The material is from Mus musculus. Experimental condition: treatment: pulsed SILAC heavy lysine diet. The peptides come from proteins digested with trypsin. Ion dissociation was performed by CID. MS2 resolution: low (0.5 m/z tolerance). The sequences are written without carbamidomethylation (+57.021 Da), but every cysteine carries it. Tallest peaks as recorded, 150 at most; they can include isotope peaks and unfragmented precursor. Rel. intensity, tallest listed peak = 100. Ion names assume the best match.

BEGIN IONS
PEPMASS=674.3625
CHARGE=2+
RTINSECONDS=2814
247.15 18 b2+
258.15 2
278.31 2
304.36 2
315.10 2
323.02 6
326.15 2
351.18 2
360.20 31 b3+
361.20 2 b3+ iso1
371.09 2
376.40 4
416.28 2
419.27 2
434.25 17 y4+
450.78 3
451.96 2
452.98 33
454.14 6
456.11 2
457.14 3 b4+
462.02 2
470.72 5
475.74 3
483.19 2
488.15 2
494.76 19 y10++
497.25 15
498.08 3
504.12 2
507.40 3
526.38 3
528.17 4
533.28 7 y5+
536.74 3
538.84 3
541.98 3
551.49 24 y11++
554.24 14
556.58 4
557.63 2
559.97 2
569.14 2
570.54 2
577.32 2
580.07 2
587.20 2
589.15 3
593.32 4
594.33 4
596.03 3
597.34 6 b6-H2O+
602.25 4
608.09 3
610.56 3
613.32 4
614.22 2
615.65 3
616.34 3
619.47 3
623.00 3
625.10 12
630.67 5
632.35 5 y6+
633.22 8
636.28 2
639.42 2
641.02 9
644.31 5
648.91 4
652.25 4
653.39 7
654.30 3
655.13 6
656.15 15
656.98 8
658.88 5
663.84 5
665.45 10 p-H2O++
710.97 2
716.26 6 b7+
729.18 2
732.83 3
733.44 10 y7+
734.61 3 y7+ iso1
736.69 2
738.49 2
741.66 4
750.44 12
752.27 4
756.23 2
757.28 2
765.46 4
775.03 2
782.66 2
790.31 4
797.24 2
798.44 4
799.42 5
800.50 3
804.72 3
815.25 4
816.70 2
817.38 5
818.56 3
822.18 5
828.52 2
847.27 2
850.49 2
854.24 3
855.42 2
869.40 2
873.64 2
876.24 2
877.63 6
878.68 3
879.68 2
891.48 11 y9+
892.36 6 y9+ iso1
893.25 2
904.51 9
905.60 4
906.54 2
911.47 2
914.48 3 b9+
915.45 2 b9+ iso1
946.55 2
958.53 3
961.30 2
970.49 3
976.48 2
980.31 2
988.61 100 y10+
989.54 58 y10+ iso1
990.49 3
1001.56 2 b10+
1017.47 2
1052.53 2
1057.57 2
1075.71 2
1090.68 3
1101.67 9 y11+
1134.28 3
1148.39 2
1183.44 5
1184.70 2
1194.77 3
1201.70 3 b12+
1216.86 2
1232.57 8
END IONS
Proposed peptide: MDLPSATVVSTVK, firm
Modifications: none
Formula: C58H102N14O20S
Mass error: -0.8 ppm
Matched intensity: 42%
Bond coverage: 9 of 12
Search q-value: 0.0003
Organism: Mus musculus
Neutral mass: 1346.710 Da
Residues the ladder does not order: M1-D2, S5-A6, T11-V12